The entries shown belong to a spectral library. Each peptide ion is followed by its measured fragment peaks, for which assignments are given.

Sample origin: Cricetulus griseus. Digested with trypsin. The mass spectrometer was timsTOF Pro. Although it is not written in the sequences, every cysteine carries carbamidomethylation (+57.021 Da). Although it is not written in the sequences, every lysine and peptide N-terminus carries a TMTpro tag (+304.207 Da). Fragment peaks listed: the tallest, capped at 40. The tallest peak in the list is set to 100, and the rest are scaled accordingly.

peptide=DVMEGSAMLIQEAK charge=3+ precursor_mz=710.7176
104.054 10 immonium M
106.048 3
143.091 4
160.055 3
167.081 3
169.063 9
203.084 4
217.139 4
253.241 74
257.256 86
261.268 100
263.277 79
267.290 69
343.226 3
345.216 4
381.232 3 y4-H2O^2
419.217 3
420.237 9 b1
423.198 3
451.322 9 y1
519.306 19 b2
522.356 17 y2
649.340 3
650.348 47 b3
651.379 10
761.448 4 y4-H2O
762.430 12 y4-NH3
779.446 33 y4
836.413 12 b5
892.539 4 y5
895.457 8
905.432 21 b6-H2O
907.428 5
923.443 4 b6
925.454 3
957.466 2
966.478 8
976.463 4 b7-H2O
994.480 26 b7
1125.525 13 b8
Estimated probability: 99%

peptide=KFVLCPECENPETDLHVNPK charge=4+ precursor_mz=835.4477
110.072 24 immonium H
120.083 6 immonium F
175.118 8
199.099 14
251.250 74
255.250 88
257.256 99
259.264 100
263.276 87
265.284 82
309.131 4
333.165 5
389.153 6
450.315 4
453.195 6
548.370 27 y2
630.219 4
662.414 19 y3
761.480 10 y4
831.434 5
943.496 7 b10^2
983.646 9 b3
1228.736 5
1256.768 14 b5
1453.837 6
1482.863 8 b7
1603.880 14
1669.874 49
1671.858 81
1771.940 14 b9
1885.984 15 b10
2082.011 6
2112.077 4 b12
2328.166 8 b14
2422.155 5
2578.301 16 b16
2791.412 7 b18
3177.703 7
3180.625 15
3184.662 12
Estimated probability: 99%